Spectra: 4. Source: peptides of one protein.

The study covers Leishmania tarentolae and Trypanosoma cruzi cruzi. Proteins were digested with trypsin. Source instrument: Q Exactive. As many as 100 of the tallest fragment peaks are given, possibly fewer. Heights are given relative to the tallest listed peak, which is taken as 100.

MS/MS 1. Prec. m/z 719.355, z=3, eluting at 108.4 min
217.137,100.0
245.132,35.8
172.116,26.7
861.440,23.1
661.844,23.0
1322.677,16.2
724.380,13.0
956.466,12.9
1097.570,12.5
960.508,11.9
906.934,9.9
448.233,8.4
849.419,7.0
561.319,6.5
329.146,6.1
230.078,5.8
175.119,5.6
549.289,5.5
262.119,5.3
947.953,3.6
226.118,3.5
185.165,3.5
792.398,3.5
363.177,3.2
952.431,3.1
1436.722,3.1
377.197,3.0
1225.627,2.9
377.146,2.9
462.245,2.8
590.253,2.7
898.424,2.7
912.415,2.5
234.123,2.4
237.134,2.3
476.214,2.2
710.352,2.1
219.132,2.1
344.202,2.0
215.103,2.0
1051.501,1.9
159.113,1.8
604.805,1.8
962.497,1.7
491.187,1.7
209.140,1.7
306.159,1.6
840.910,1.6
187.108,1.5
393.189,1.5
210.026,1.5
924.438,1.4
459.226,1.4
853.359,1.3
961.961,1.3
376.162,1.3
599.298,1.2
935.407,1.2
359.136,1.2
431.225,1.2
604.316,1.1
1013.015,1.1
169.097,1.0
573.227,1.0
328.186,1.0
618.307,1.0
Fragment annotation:
175.119	y_1
306.159	y_2
377.197	y_3
448.233	y_4
561.319	y_5
724.380	y_6
861.440	y_7
431.225	y_7²⁺
960.508	y_8
1097.570	y_9
549.289	y_9²⁺
1225.627	y_10
1322.677	y_11
661.844	y_11²⁺
1436.722	y_12
792.398	y_13²⁺
849.419	y_14²⁺
906.934	y_15²⁺
956.466	y_16²⁺
1013.015	y_17²⁺
245.132	b_2
344.202	b_3
459.226	b_4
604.805	y_10-NH3²⁺
710.352	y_12-NH3²⁺
840.910	y_14-NH3²⁺
898.424	y_15-NH3²⁺
947.953	y_16-NH3²⁺
217.137	a_2
187.108	internal VD-CO
209.140	internal HV-CO
215.103	internal VD
226.118	internal PQ
230.078	internal DN
234.123	internal NF-CO
237.134	internal HV
262.119	internal NF
328.186	internal IVD
329.146	internal VDN
363.177	internal PQH
376.162	internal NFN
377.146	internal DNF
462.245	internal PQHV
476.214	internal VDNF
491.187	internal DNFN
Top candidate: MIVDNFNPQHVHYIAAMR
Probability correct: 99%

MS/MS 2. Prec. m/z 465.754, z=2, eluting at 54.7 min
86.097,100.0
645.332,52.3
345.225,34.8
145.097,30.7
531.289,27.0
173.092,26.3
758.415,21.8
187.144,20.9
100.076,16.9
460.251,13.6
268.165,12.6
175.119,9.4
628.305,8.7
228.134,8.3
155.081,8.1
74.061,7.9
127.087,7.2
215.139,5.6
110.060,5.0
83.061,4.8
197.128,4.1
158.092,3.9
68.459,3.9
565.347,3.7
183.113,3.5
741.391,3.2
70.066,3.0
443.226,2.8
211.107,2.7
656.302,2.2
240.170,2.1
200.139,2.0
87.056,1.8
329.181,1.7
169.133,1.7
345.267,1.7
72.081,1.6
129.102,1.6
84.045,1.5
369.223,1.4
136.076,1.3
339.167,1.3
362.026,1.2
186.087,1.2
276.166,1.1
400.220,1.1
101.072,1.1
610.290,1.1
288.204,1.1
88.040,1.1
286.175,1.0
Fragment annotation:
175.119	y_1
288.204	y_2
345.225	y_3
460.251	y_4
531.289	y_5
645.332	y_6
758.415	y_7
173.092	b_2
286.175	b_3
400.220	b_4
158.092	y_1-NH3
443.226	y_4-NH3
628.305	y_6-NH3
741.391	y_7-NH3
155.081	b_2-H2O
268.165	b_3-H2O
145.097	a_2
186.087	internal NA
187.144	internal TL-CO
197.128	internal TL-H2O
200.139	internal LN-CO
215.139	internal TL
228.134	internal LN
329.181	internal TLN
74.061	Imm-T
86.097	Imm-L/I
87.056	Imm-N
88.040	Imm-D
Top candidate: ATLNADGLR
Probability correct: 99%

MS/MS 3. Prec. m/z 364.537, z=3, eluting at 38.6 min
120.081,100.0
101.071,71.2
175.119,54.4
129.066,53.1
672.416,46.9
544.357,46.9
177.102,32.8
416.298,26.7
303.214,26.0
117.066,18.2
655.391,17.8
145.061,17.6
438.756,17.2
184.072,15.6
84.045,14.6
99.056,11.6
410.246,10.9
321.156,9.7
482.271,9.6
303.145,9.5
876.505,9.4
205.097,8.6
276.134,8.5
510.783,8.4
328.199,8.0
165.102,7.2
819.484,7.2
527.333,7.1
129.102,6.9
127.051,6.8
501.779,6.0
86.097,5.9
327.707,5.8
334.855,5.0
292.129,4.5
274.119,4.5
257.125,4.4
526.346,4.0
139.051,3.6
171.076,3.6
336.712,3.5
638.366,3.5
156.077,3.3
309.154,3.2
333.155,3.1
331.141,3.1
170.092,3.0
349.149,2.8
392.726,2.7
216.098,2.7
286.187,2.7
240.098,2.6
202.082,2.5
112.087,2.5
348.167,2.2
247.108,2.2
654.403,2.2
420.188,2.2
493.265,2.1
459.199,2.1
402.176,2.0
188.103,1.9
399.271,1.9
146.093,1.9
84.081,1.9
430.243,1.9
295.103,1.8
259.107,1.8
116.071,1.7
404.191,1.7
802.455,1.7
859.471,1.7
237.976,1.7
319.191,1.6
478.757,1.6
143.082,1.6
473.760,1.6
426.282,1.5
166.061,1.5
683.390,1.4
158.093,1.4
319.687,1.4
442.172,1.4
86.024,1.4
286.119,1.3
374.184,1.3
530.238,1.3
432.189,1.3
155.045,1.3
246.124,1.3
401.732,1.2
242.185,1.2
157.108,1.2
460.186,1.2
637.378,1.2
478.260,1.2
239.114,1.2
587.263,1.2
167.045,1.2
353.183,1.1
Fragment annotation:
175.119	y_1
303.214	y_2
416.298	y_3
544.357	y_4
672.416	y_5
336.712	y_5²⁺
819.484	y_6
410.246	y_6²⁺
876.505	y_7
438.756	y_7²⁺
482.271	y_8²⁺
510.783	y_9²⁺
129.066	b_2
216.098	b_3
420.188	b_5
157.108	y_1-H2O
158.093	y_1-NH3
286.187	y_2-NH3
399.271	y_3-NH3
526.346	y_4-H2O
527.333	y_4-NH3
655.391	y_5-NH3
328.199	y_5-NH3²⁺
802.455	y_6-NH3
401.732	y_6-NH3²⁺
859.471	y_7-NH3
430.243	y_7-NH3²⁺
473.760	y_8-NH3²⁺
501.779	y_9-H2O²⁺
402.176	b_5-H2O
530.238	b_6-H2O
101.071	a_2
188.103	a_3
117.066	internal GS-CO
127.051	internal GS-H2O
145.061	internal GS
177.102	internal GF-CO
184.072	internal GSG-H2O
202.082	internal GSG
205.097	internal GF
242.185	internal LK
257.125	internal QQ
274.119	internal SGF-H2O
276.134	internal FQ
292.129	internal SGF
333.155	internal GFQ
349.149	internal GSGF
404.191	internal FQQ
84.045	Imm-Q-NH3
84.081	Imm-K-NH3
86.097	Imm-L/I
112.087	Imm-R-NH3
120.081	Imm-F
Top candidate: AGSGFQQLKR
Probability correct: 99%

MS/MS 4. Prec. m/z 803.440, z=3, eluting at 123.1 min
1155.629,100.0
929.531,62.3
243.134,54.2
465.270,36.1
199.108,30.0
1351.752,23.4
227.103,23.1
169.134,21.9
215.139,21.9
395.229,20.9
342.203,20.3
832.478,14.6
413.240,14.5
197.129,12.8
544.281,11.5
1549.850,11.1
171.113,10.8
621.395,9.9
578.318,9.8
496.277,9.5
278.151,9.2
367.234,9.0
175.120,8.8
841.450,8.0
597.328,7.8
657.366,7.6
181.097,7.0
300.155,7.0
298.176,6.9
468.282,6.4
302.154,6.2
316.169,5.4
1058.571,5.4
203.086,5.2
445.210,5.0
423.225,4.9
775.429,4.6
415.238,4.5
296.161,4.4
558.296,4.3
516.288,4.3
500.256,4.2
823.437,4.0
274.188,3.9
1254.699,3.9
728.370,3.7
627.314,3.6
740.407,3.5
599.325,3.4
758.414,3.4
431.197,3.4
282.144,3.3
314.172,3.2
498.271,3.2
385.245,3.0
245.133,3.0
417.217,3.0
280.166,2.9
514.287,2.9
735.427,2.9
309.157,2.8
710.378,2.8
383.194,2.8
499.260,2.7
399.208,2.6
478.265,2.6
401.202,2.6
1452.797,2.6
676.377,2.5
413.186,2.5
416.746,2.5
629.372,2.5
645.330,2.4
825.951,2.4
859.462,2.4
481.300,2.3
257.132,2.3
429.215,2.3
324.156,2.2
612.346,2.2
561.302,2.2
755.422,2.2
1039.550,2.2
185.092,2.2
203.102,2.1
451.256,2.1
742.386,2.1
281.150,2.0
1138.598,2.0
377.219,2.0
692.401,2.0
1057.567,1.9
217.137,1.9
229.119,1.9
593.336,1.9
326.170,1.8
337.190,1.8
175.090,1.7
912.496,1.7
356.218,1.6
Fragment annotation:
175.120	y_1
274.188	y_2
735.427	y_6
832.478	y_7
416.746	y_7²⁺
929.531	y_8
465.270	y_8²⁺
1058.571	y_9
1155.629	y_10
578.318	y_10²⁺
1254.699	y_11
1351.752	y_12
676.377	y_12²⁺
1452.797	y_13
1549.850	y_14
775.429	y_14²⁺
825.951	y_15²⁺
243.134	b_2
342.203	b_3
413.240	b_4
544.281	b_5
657.366	b_6
758.414	b_7
859.462	b_8
1057.567	b_10
1138.598	y_10-NH3
395.229	b_4-H2O
740.407	b_7-H2O
841.450	b_8-H2O
1039.550	b_10-H2O
215.139	a_2
385.245	a_4
516.288	a_5
629.372	a_6
169.134	internal PV-CO
171.113	internal VA
175.090	internal AM-CO
181.097	internal TP-H2O
185.092	internal TT-H2O
197.129	internal PV
199.108	internal TP
203.086	internal AM
203.102	internal TT
217.137	internal ML-CO
227.103	internal PE
229.119	internal EV
245.133	internal ML
278.151	internal PTP-H2O
280.166	internal TPV-H2O
282.144	internal EVA-H2O
296.161	internal PTP
298.176	internal TPV
300.155	internal EVA
302.154	internal VAM
309.157	internal PPN
316.169	internal AML
324.156	internal PEP
326.170	internal VPE
401.202	internal TTPT
415.238	internal VAML
417.217	internal AMLT
423.225	internal PVPE
431.197	internal EVAM
Top candidate: LEVAMLTTPTPVPEPPNPHLVR
Probability correct: 99%

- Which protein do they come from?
  Uncharacterized protein (LtaPh_2409100, A0A640KI98, Leishmania tarentolae).

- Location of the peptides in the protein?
  AGSGFQQLKR (30-39), MIVDNFNPQHVHYIAAMR (165-182), LEVAMLTTPTPVPEPPNPHLVR (318-339), ATLNADGLR (489-497).

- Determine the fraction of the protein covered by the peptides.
  7% coverage, from 59 of 811 residues.